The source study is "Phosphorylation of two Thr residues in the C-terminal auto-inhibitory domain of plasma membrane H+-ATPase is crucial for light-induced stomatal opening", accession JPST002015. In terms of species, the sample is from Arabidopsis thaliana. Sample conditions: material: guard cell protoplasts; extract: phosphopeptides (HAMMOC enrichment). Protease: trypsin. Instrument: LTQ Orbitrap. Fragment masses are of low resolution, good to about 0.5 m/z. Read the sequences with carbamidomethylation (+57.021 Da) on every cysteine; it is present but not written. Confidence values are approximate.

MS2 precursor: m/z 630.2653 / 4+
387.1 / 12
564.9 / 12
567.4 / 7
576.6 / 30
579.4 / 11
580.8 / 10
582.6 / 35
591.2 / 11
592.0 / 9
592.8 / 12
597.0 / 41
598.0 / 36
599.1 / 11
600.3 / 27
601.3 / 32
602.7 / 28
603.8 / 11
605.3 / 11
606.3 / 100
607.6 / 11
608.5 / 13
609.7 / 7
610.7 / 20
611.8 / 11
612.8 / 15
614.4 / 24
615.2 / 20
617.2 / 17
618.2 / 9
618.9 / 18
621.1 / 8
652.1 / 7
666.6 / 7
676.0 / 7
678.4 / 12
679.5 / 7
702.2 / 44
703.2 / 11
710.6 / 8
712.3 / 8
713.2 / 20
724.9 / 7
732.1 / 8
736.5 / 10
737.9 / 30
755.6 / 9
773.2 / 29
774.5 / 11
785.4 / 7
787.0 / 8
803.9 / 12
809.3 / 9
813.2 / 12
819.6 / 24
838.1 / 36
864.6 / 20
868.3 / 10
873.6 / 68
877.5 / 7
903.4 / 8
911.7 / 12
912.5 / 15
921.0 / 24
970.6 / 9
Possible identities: {"GHQNAAVSENQNHDDGAASS(+79.97)PGFK": "85%", "something unlisted": "15%"}
Theoretical neutral mass: 2517.0306 Da
Explained intensity: 25%
Neutral mass: 2517.032 Da
Stretches of unproven order: G1-A6, S8-D15, S19-K24
Ions assigned: 582.6 b17+++, 678.4 b7+, 679.5 b7+ isotope, 702.2 y6+, 703.2 y6+ isotope, 773.2 y7+, 809.3 b15++, 838.1 b16++, 873.6 b17++, 921.0 y17++, 970.6 y18++